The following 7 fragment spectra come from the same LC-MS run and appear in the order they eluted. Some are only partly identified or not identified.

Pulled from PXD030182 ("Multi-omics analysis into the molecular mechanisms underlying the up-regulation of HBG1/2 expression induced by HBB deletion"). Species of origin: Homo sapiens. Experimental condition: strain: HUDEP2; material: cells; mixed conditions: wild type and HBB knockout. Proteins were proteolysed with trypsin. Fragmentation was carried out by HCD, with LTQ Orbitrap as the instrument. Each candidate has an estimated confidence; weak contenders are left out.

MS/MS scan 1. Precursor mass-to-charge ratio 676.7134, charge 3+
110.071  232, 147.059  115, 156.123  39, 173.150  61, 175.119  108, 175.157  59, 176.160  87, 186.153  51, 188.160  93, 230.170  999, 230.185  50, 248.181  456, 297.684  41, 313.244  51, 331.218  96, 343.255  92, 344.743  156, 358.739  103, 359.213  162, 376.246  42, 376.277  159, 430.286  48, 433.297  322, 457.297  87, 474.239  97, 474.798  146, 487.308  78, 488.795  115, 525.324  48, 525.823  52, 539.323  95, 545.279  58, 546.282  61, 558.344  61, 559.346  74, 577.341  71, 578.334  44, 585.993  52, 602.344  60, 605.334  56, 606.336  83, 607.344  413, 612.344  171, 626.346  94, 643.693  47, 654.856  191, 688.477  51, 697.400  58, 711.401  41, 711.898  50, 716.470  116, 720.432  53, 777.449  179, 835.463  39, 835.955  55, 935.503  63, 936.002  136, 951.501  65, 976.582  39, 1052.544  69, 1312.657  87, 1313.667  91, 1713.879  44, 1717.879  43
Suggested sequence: [+229.1629]-EK[+229.1629]PYTC[+71.0371]GIC[+71.0371]GK[+229.1629] [90%]
Peak identities:
  230.170 whole tag
  331.218 a1
  358.739 b2^2
  359.213 b1
  376.277 y1
  433.297 y2
  488.795 b4^2
  539.323 b5^2
  607.344 y3
  626.346 b6^2
  654.856 b7^2
  688.477 a2
  711.401 b8^2
  711.898 b8^2 iso1
  716.470 b2
  720.432 y4
  777.449 y5
  835.463 y10^2
  951.501 y6
  976.582 b4
  1052.544 y7
  1312.657 y9
  1313.667 y9 iso1

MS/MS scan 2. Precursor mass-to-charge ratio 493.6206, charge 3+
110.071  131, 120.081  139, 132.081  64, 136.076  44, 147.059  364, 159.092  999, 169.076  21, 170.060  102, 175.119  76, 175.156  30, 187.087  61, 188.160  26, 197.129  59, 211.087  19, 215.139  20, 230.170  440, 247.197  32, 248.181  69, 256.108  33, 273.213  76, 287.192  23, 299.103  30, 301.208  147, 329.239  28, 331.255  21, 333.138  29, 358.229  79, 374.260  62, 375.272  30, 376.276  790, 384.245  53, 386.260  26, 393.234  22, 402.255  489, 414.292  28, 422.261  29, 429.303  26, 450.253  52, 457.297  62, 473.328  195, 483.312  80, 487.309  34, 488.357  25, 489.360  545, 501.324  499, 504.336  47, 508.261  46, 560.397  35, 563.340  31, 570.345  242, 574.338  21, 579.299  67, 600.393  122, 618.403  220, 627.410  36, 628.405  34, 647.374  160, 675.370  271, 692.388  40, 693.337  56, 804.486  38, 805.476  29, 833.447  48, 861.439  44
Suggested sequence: [+229.1629]-ATVC[+71.0371]WELK[+229.1629] [90%]
Peak identities:
  159.092 immonium W
  230.170 whole tag
  273.213 a1
  301.208 b1
  374.260 a2
  376.276 y1
  384.245 b2-H2O
  402.255 b2
  473.328 a3
  483.312 b3-H2O
  489.360 y2
  501.324 b3
  600.393 y3-H2O
  618.403 y3
  647.374 a4
  675.370 b4
  804.486 y4

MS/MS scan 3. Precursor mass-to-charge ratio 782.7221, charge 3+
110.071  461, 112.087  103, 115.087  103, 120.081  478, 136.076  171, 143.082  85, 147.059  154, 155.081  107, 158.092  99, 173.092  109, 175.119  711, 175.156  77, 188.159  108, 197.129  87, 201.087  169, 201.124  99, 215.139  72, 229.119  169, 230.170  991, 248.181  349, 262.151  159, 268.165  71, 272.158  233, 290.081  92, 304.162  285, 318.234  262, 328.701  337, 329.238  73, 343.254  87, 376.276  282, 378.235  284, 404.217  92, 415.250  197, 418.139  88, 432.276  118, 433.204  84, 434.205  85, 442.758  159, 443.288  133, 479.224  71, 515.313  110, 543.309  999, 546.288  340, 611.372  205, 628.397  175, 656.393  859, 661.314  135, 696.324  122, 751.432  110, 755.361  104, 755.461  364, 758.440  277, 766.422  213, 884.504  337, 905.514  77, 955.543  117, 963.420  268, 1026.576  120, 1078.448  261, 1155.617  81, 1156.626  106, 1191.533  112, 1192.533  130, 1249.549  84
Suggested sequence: [+229.1629]-GQQLVEAAEIDC[+71.0371]QDLEER [90%]
Peak identities:
  112.087 immonium R-NH3
  115.087 int(AA-CO)
  143.082 int(AA)
  158.092 y1-NH3
  173.092 int(EA-CO)
  175.119 y1
  201.087 int(EA)
  201.124 int(VE-CO)
  229.119 int(VE)
  230.170 whole tag
  290.081 int(DC[+71.0371])
  304.162 y2
  415.250 b2
  418.139 int(DC[+71.0371]Q)
  433.204 y3
  515.313 a3
  543.309 b3
  546.288 y4
  628.397 a4
  656.393 b4
  661.314 y5
  755.461 b5
  884.504 b6
  955.543 b7
  963.420 y7
  1026.576 b8
  1078.448 y8
  1155.617 b9
  1156.626 b9 iso1
  1191.533 y9
  1192.533 y9 iso1

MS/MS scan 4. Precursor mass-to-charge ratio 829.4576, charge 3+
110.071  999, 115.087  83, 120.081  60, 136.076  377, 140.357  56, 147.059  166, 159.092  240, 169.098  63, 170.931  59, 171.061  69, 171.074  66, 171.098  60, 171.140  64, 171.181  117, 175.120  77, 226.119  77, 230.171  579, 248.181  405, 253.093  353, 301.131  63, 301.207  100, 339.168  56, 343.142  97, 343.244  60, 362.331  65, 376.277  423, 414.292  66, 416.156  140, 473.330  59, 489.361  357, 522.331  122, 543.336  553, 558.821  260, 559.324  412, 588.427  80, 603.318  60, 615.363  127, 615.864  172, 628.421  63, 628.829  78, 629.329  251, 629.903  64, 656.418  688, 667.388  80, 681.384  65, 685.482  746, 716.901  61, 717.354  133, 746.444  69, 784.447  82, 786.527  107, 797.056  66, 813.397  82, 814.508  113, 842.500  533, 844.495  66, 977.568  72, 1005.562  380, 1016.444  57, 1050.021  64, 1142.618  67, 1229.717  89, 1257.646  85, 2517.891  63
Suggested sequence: [+229.1629]-AIELWYHDPAC[+71.0371]TTPVLK[+229.1629] [90%]
Peak identities:
  110.071 immonium H
  136.076 immonium Y
  159.092 immonium W
  169.098 int(PA)
  230.171 whole tag
  253.093 int(HD)
  301.131 int(YH)
  301.207 b1
  343.142 int(PAC[+71.0371])
  343.244 y4^2
  376.277 y1
  414.292 b2
  416.156 int(YHD)
  489.361 y2
  543.336 b3
  588.427 y3
  615.363 y9^2
  615.864 y9^2 iso1
  628.421 a4
  629.329 b8^2
  656.418 b4
  685.482 y4
  786.527 y5
  814.508 a5
  842.500 b5
  977.568 a6
  1005.562 b6
  1142.618 b7
  1229.717 y9
  1257.646 b8

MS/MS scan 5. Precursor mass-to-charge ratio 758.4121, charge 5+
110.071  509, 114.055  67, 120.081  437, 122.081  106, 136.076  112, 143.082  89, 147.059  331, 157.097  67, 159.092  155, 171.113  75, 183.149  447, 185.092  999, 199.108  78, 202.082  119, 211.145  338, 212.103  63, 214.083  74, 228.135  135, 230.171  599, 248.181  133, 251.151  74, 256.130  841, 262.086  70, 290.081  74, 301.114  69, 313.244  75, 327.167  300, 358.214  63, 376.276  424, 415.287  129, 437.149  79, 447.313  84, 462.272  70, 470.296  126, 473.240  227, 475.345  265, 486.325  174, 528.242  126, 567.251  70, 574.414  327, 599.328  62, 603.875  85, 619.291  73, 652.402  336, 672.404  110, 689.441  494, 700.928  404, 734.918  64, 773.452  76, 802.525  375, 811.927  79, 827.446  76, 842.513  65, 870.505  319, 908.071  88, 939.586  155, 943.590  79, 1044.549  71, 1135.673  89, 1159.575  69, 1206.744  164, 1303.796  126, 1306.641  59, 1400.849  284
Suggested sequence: [+42.0106]-AAAANSGSSLPLFDC[+71.0371]PTWAGK[+229.1629]PPPGLHLDVVK[+229.1629] [90%]
Peak identities:
  110.071 immonium H
  114.055 b1
  120.081 immonium F
  143.082 int(AA)
  157.097 a2
  159.092 immonium W
  171.113 int(GL)
  183.149 int(LP-CO)
  185.092 b2
  199.108 int(PT)
  202.082 int(NS)
  211.145 int(LP)
  228.135 a3
  230.171 whole tag
  251.151 int(LH)
  256.130 b3
  262.086 int(DC[+71.0371]-CO)
  290.081 int(DC[+71.0371])
  327.167 b4
  358.214 int(PLF)
  376.276 y1
  415.287 int(GK[+229.1629])
  437.149 int(FDC[+71.0371])
  462.272 int(PPPGL)
  470.296 y6^2
  473.240 int(PLFD)
  475.345 y2
  486.325 int(AGK[+229.1629])
  528.242 b6
  567.251 b7-H2O
  574.414 y3
  599.328 int(PPPGLH)
  603.875 y9^2
  652.402 y10^2
  672.404 int(WAGK[+229.1629])
  689.441 y4
  700.928 y11^2
  802.525 y5
  870.505 int(PTWAGK[+229.1629])
  908.071 y13^2
  939.586 y6
  943.590 y14^2
  1135.673 y17^2
  1206.744 y9
  1303.796 y10
  1400.849 y11

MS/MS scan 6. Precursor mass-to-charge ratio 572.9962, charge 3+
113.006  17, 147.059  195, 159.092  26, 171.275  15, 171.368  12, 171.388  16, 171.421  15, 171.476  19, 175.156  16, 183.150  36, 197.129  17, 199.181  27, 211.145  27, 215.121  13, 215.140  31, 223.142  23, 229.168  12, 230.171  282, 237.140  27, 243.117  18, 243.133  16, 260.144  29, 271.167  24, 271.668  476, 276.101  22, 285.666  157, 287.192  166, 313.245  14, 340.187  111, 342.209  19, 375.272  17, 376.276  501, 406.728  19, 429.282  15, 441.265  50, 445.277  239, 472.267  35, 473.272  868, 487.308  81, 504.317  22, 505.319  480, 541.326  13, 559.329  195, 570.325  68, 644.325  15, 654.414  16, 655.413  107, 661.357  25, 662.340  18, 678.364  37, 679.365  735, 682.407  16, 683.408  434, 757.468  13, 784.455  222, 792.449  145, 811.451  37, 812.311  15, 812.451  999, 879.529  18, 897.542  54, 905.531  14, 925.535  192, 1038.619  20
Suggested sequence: [+229.1629]-GWPLELIC[+71.0371]EK[+229.1629] [50%]; else [+229.1629]-GWPLELLC[+71.0371]EK[+229.1629] [35%]
I/L variants: identical fragment masses.
Peak identities (first sequence):
  159.092 immonium W
  183.150 int(PL-CO)
  211.145 int(PL)
  215.140 int(LE-CO)
  230.171 whole tag
  243.133 int(LE)
  287.192 b1
  340.187 y3^2
  376.276 y1
  445.277 a2
  473.272 b2
  487.308 y2-H2O
  505.319 y2
  570.325 b3
  655.413 a4
  661.357 y3-H2O
  662.340 y3-NH3
  679.365 y3
  683.408 b4
  784.455 a5
  792.449 y4
  812.451 b5
  897.542 a6
  905.531 y5
  925.535 b6
  1038.619 b7

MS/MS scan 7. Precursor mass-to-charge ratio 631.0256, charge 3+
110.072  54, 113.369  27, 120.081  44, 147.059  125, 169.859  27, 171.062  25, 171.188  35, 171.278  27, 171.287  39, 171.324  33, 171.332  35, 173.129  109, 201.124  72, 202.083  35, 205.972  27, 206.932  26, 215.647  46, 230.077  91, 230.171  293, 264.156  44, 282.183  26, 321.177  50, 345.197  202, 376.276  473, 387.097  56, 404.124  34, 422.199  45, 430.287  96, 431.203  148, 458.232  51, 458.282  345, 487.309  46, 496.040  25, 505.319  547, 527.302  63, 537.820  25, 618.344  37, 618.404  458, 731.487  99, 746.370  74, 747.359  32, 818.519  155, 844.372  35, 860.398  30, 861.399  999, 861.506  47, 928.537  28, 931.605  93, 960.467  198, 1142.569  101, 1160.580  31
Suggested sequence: [+229.1629]-DIC[+71.0371]NDVLSLLEK[+229.1629] [90%]
Peak identities:
  173.129 int(LS-CO)
  201.124 int(LS)
  202.083 int(ND-CO)
  230.077 int(ND)
  230.171 whole tag
  345.197 b1
  376.276 y1
  404.124 int(C[+71.0371]ND)
  430.287 a2
  458.282 b2
  487.309 y2-H2O
  505.319 y2
  618.404 y3
  731.487 y4
  746.370 b4
  818.519 y5
  844.372 b5-NH3
  861.399 b5
  931.605 y6
  960.467 b6
  1142.569 b8-H2O
  1160.580 b8